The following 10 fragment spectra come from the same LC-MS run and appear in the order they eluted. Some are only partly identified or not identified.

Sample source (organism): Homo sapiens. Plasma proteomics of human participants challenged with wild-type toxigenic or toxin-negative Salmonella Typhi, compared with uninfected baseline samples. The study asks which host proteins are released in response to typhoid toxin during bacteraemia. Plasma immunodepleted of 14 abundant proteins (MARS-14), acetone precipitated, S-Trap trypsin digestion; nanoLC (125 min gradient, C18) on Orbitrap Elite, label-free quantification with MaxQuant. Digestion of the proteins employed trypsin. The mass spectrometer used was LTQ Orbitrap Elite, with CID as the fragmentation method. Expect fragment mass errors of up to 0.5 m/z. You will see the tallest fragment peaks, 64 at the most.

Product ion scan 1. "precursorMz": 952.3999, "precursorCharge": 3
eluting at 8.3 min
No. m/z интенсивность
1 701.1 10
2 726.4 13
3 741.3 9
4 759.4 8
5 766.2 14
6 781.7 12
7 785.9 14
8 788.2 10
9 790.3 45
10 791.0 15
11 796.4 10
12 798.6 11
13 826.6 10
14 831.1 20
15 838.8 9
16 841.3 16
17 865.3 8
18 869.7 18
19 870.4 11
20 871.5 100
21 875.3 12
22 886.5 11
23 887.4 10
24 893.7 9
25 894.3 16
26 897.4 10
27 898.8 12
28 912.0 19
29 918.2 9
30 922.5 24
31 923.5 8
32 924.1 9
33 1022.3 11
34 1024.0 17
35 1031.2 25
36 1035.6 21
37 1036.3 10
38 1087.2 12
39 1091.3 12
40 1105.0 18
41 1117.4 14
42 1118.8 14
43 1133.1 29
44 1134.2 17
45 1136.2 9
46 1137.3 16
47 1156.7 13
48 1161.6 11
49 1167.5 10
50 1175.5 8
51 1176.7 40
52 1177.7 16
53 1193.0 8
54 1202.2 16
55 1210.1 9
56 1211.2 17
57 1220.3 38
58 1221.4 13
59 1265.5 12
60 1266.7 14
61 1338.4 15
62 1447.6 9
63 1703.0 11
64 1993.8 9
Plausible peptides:
1) SGSGQSSGFGQHGSGSGQSSGFGQ[Deamidated]HESGSGK (0.70)
2) SGSGQSSGFGQHGSGSGQ[Deamidated]SSGFGQHESGSGK (0.05)
Precursor neutral mass: 2854.178 Da
What each peak is (first sequence):
841.3 → y18^2
1031.2 → y22^2
1091.3 → y11
1117.4 → b12
1133.1 → y24^2
1176.7 → y25^2
1202.2 → b26-H2O^2
1211.2 → b26^2 or y26-H2O^2
1220.3 → y26^2
1265.5 → y13

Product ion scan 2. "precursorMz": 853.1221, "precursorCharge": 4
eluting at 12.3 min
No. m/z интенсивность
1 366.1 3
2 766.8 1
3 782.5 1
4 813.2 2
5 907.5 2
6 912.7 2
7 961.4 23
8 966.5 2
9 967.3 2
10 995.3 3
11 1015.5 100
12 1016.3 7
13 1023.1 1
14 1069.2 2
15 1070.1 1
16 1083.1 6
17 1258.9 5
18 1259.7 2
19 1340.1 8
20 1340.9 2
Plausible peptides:
1) HDLGHFMLRC[Carbamidomethyl]LTTDEYDGHSTYPSHQYQ[Deamidated] (0.25)
2) HDLGHFMLRC[Carbamidomethyl]LTTDEYDGHSTYPSHQ[Deamidated]YQ (0.20)
3) HDLGHFMLRC[Carbamidomethyl]LTTDEYDGHSTYPSHQYQ at M+1 (0.10)
Precursor neutral mass: 3408.459 Da
What each peak is (first sequence):
366.1 → b3
995.3 → b16^2
1015.5 → y17^2

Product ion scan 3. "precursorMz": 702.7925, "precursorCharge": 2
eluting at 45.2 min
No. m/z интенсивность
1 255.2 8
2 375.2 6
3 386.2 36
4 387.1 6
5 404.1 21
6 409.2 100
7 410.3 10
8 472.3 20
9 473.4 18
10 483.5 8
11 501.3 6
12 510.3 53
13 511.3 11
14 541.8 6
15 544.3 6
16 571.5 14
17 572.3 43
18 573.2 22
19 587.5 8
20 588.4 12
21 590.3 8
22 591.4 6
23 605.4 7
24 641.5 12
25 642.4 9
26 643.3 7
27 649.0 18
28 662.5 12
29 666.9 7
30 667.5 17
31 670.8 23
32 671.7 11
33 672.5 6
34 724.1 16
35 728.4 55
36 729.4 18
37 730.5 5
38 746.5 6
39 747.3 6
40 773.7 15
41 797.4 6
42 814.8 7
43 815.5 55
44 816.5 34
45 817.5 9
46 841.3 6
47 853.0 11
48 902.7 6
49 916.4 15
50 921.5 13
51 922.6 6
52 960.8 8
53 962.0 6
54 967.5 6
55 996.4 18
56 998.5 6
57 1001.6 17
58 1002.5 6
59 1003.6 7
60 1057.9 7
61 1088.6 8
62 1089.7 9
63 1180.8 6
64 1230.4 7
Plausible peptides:
1) [Formyl]-C[Carbamidomethyl]QSWSSMTPHR (0.90)
Mods: formylation on the N-terminus and carbamidomethylation on C1
Explained intensity: 55%
Precursor neutral mass: 1403.570 Da
What each peak is:
386.2 → b3-H2O
404.1 → b3
409.2 → y3
410.3 → y3 isotope
501.3 → y8^2
510.3 → y4
511.3 → y4 isotope
572.3 → b4-H2O
590.3 → b4
641.5 → y5
728.4 → y6
729.4 → y6 isotope
797.4 → y7-H2O
815.5 → y7
816.5 → y7 isotope
996.4 → b8
1001.6 → y8
1002.5 → y8 isotope
1088.6 → y9
1230.4 → b10

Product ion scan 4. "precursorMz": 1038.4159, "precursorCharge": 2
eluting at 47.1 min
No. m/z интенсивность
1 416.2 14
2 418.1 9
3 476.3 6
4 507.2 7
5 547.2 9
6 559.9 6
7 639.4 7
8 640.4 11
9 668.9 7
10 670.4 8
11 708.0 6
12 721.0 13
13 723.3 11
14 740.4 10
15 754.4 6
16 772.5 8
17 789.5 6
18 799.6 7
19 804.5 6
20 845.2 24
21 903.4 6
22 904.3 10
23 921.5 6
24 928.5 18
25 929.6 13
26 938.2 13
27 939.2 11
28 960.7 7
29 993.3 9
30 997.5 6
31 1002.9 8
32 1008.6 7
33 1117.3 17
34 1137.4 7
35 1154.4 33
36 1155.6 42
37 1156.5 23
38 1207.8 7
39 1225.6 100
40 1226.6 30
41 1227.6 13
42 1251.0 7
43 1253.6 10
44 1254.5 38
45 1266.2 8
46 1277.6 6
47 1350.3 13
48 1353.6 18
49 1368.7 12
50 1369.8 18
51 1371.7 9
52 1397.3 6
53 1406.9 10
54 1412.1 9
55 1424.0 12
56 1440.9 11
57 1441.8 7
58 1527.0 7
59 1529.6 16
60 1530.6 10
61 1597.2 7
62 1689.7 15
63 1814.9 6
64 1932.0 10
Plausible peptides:
1) [Formyl]-GFNC[Carbamidomethyl]ESKPEAEETC[Carbamidomethyl]FDK (0.80)
Precursor neutral mass: 2074.817 Da
What each peak is:
507.2 → b4
639.4 → b11^2
670.4 → y5
721.0 → y12^2
723.3 → b6
754.4 → b13^2
799.6 → y6
928.5 → y7
929.6 → y7 isotope
1207.8 → y10-H2O
1225.6 → y10
1226.6 → y10 isotope
1277.6 → b11
1353.6 → y11
1440.9 → y12
1441.8 → y12 isotope
1814.9 → b15

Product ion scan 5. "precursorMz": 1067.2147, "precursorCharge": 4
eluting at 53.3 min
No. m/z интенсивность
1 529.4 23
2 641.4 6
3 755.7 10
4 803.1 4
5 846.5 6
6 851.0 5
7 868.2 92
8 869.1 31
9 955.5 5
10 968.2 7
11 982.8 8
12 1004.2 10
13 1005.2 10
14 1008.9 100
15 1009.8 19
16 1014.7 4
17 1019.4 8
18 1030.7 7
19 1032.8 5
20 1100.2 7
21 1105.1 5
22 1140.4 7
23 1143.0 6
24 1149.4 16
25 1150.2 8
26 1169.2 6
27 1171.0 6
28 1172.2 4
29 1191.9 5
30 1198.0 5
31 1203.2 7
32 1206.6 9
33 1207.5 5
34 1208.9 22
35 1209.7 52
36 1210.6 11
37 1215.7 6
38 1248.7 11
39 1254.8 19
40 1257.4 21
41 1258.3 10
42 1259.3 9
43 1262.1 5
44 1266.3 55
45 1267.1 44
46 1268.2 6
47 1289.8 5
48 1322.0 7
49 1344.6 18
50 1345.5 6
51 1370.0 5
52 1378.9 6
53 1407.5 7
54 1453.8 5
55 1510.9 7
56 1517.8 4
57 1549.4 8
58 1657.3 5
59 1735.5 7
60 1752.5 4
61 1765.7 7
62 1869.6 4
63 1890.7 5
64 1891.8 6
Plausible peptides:
1) FSPATHPSEGLEENYC[Carbamidomethyl]RNPDNDPQGPWC[Carbamidomethyl]YTTDPEKR at M+1 (0.65)
2) FSPATHPSEGLEENYC[Carbamidomethyl]RNPDN[Deamidated]DPQGPWC[Carbamidomethyl]YTTDPEKR (0.10)
Precursor neutral mass: 4264.830 Da (M+1 peak)
What each peak is (first sequence):
529.4 → y4
641.4 → b6
755.7 → y12^2
846.5 → y7
868.2 → y14^2
982.8 → y16^2
1208.9 → b21^2 or y30^3
1248.7 → y31-H2O^3
1254.8 → y31^3
1257.4 → b22-H2O^2 or b22-NH3^2
1266.3 → b22^2
1344.6 → y34^3
1378.9 → b24^2

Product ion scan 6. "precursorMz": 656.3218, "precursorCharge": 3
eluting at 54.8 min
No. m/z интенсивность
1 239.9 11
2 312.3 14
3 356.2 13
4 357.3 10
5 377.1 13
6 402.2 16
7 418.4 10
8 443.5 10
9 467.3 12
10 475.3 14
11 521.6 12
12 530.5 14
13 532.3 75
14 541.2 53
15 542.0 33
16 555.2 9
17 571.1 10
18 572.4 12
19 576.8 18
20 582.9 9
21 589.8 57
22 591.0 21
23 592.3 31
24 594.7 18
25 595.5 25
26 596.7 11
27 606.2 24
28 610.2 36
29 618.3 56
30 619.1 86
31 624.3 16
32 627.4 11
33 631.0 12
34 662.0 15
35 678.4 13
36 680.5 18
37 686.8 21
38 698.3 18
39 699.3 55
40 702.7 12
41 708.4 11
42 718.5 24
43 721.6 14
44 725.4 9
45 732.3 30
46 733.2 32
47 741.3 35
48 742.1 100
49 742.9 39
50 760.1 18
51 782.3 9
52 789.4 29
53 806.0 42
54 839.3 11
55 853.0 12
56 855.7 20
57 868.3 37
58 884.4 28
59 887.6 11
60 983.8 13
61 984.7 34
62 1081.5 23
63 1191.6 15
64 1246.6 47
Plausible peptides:
1) EQVQSC[Carbamidomethyl]GPPPELLN[Deamidated]GNVK (0.70)
2) EQVQSC[Carbamidomethyl]GPPPELLNGN[Deamidated]VK (0.30)
Precursor neutral mass: 1965.944 Da
What each peak is (first sequence):
467.3 → b4-H2O
532.3 → y5
541.2 → y10^2 or b10^2
555.2 → b5-NH3
572.4 → b5
589.8 → y11^2
618.3 → y12^2
627.4 → y6-H2O
662.0 → b12^2
698.3 → y13^2
718.5 → b13^2
732.3 → b6
742.1 → y14^2
789.4 → b7
806.0 → y15^2
855.7 → y16^2
868.3 → b8-H2O
887.6 → y8
984.7 → y9
1081.5 → y10

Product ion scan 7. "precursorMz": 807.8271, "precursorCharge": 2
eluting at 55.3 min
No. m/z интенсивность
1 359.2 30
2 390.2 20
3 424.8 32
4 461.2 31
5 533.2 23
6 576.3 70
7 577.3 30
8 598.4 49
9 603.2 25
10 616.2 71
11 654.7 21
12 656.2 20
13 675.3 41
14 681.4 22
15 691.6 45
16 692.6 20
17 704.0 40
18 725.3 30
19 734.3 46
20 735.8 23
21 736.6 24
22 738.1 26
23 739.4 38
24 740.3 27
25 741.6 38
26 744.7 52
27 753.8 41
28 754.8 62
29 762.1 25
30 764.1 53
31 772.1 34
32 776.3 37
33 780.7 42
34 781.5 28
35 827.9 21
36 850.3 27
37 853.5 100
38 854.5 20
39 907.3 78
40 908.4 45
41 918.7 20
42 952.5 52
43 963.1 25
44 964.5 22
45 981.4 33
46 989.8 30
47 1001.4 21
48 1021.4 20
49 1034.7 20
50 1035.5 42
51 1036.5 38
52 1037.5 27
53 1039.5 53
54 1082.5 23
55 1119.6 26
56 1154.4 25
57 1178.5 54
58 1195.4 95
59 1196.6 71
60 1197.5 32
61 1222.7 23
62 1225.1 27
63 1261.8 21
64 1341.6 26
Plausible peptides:
1) [Formyl]-WC[Carbamidomethyl]GTTQNYDADQK (0.90)
Mods: formylation on the N-terminus and carbamidomethylation on C2
Explained intensity: 24%
Precursor neutral mass: 1613.640 Da
What each peak is:
390.2 → y3
461.2 → y4
533.2 → b4
576.3 → y5
577.3 → y5 isotope
739.4 → y6
762.1 → b6
853.5 → y7
854.5 → y7 isotope
964.5 → y8-NH3
981.4 → y8
1021.4 → b8-H2O
1039.5 → b8
1082.5 → y9
1154.4 → b9
1222.7 → y11-H2O

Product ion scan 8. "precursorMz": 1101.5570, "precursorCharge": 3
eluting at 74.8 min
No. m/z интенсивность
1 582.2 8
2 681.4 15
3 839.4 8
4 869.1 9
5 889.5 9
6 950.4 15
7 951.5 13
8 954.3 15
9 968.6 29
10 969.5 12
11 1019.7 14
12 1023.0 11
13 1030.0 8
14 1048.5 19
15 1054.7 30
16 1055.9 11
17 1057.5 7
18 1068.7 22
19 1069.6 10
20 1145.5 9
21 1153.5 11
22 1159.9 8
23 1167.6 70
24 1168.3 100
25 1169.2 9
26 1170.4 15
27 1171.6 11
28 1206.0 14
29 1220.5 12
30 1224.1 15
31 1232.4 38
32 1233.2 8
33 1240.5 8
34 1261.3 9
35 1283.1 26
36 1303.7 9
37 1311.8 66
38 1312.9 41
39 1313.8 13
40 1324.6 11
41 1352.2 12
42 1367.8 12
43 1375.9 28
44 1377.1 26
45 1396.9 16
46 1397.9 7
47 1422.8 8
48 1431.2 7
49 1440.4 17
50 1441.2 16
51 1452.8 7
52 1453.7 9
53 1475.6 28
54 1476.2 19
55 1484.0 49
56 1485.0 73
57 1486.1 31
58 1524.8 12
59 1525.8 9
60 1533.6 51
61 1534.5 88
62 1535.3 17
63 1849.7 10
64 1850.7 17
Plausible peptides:
1) VHVSEEGTEPEAMLQ[Deamidated]VLGPKPALPAGTEDTAK (0.45)
2) VHVSEEGTEPEAMLQVLGPKPALPAGTEDTAK at M+1 (0.40)
Precursor neutral mass: 3301.649 Da
What each peak is (first sequence):
681.4 → b6
839.4 → b8
889.5 → y9
954.3 → y19^2
968.6 → b9
969.5 → b9 isotope
1019.7 → y20^2
1168.3 → y23^2
1232.4 → y24^2
1311.8 → y26^2
1452.8 → y15
1484.0 → b29-H2O^2 or y29^2
1533.6 → y30^2

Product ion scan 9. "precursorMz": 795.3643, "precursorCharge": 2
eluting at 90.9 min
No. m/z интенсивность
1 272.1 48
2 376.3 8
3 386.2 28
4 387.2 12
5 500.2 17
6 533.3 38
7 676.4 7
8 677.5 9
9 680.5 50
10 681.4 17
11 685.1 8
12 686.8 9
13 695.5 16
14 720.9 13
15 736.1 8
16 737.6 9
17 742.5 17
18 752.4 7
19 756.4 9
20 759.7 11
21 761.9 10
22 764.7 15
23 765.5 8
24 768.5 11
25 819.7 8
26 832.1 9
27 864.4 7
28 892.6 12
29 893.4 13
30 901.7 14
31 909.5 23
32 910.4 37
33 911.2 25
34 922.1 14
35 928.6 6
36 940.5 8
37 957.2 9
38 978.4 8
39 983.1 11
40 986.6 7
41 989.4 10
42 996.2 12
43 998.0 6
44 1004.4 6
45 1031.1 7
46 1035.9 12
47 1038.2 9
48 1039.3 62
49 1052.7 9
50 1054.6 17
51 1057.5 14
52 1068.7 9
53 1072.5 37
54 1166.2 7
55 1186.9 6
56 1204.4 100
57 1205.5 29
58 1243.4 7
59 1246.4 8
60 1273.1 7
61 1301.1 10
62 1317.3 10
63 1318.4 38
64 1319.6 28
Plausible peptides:
1) [Formyl]-TATSEYQTFFNPR (0.90)
Mods: formylation on the N-terminus
Explained intensity: 59%
Precursor neutral mass: 1588.714 Da
What each peak is:
272.1 → y2
386.2 → y3
500.2 → b5-H2O
533.3 → y4
680.5 → y5
681.4 → y5 isotope
695.5 → y11^2
893.4 → b8-NH3
909.5 → y7
910.4 → b8
911.2 → b8 isotope
1039.3 → b9-H2O
1057.5 → b9
1072.5 → y8
1204.4 → b10
1205.5 → b10 isotope
1318.4 → b11
1319.6 → b11 isotope

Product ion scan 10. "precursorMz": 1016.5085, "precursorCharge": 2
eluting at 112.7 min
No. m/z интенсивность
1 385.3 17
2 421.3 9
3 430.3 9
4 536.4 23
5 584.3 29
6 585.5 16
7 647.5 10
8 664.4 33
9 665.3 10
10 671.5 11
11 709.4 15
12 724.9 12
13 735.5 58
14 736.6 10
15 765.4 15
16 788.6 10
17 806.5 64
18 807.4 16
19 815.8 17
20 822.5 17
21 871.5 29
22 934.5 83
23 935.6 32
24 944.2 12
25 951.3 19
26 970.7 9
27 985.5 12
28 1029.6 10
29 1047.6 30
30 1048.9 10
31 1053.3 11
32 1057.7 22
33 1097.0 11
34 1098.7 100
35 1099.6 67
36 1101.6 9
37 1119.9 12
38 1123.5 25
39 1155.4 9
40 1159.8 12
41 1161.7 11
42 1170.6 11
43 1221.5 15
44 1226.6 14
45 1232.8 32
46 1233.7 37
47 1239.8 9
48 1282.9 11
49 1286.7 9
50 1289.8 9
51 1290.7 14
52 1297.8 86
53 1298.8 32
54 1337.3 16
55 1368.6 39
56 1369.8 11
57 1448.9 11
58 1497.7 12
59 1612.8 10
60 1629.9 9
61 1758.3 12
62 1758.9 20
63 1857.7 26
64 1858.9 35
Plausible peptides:
1) [Formyl]-GSLVQASEANLQAAQDFVR (0.90)
Mods: formylation on the N-terminus
Explained intensity: 66%
Precursor neutral mass: 2031.002 Da
What each peak is:
385.3 → b4
421.3 → y3
536.4 → y4
584.3 → b6
647.5 → y5-NH3
664.4 → y5
665.3 → y5 isotope
671.5 → b7
724.9 → y13^2
735.5 → y6
736.6 → y6 isotope
806.5 → y7
807.4 → y7 isotope
871.5 → b9
934.5 → y8
935.6 → y8 isotope
985.5 → b10
1029.6 → y9-H2O
1047.6 → y9
1098.7 → b11
1099.6 → b11 isotope
1161.7 → y10
1226.6 → b12
1232.8 → y11
1297.8 → b13
1298.8 → b13 isotope
1368.6 → b14
1369.8 → b14 isotope
1448.9 → y13
1629.9 → y15-H2O
1758.9 → b17